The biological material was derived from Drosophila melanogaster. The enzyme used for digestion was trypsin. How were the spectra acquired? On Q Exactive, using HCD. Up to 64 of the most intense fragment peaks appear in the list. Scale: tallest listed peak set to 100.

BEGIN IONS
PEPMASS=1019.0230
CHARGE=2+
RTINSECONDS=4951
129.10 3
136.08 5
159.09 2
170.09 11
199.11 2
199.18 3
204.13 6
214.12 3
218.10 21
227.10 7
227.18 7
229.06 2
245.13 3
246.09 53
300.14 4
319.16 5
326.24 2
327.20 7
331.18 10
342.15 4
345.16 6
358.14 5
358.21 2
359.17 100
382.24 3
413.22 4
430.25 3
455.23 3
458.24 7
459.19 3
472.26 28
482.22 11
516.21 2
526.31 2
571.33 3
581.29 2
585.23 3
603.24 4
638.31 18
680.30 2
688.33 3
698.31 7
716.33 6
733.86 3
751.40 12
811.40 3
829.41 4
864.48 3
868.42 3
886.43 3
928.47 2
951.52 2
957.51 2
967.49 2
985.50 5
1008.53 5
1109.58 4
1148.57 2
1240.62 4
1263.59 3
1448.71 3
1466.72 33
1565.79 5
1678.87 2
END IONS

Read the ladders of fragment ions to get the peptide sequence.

A precursor at m/z 1019.0230 with charge 2+ means a neutral mass of 2036.031 Da.

y ladder, read from the C-terminal end, beginning with water plus a proton (19.018):
y2 204.13: +185.11 = perhaps G + K (order unknown)
y3 319.16: +115.03 = maybe D
y4 482.22: +163.06 = Y
y5 581.29: +99.07 = V
y6 638.31: +57.02 = G
y7 751.40: +113.09 = L/I
y8 864.48: +113.08 = L/I
y9 951.52: +87.04 = S
y10 1008.53: +57.01 = G
y11 1109.58: +101.05 = T
y12 1240.62: +131.04 = M
y14 1466.72: +226.10 = perhaps E + P (order unknown)
y15 1565.79: +99.07 = V
y16 1678.87: +113.08 = L/I
How far from the last y ion to MH+? 358.17 = a gap of unknown composition

b ladder, starting at 1.007 for a proton, read from the N-terminus:
b2 246.09: +245.08 = perhaps M + N (order unknown)
b3 359.17: +113.08 = L/I
b4 472.26: +113.09 = L/I
b5 571.33: +99.07 = V

Together the steps give [245.08]LLV[226.10]MTGSLLGVY[115.03][185.11], with each open stretch written as its mass. I and L are not distinguished.

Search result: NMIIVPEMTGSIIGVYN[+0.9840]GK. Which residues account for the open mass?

245.08: NM, 245.083 by calculation
226.10: PE, 226.095 by calculation
115.03: N[+0.9840], 115.027 by calculation
185.11: GK, 185.116 by calculation
Peptide mass: 2036.032 Da (calculated).

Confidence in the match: high, 99%
Fragment matches: y1-H2O = 129.10 | immonium Y = 136.08 | internal PE-CO = 199.11 | internal II-CO = 199.18 | y2 = 204.13 | a2 = 218.10 | internal PE = 227.10 | internal II = 227.18 | b2-NH3 = 229.06 | internal MI = 245.13 | b2 = 246.09 | y3 = 319.16 | internal IIV = 326.24 | a3 = 331.18 | b3-NH3 = 342.15 | internal PEM = 358.14 | internal MII = 358.21 | b3 = 359.17 | b4-NH3 = 455.23 | internal PEMT = 459.19 | b4 = 472.26 | y4 = 482.22 | internal PEMTG = 516.21 | b5 = 571.33 | y5 = 581.29 | internal PEMTGS = 603.24 | y6 = 638.31 | y14++ = 733.86 | y7 = 751.40 | y8 = 864.48 | y9 = 951.52 | y10 = 1008.53 | y11 = 1109.58 | y12 = 1240.62 | y14-H2O = 1448.71 | y14 = 1466.72 | y15 = 1565.79 | y16 = 1678.87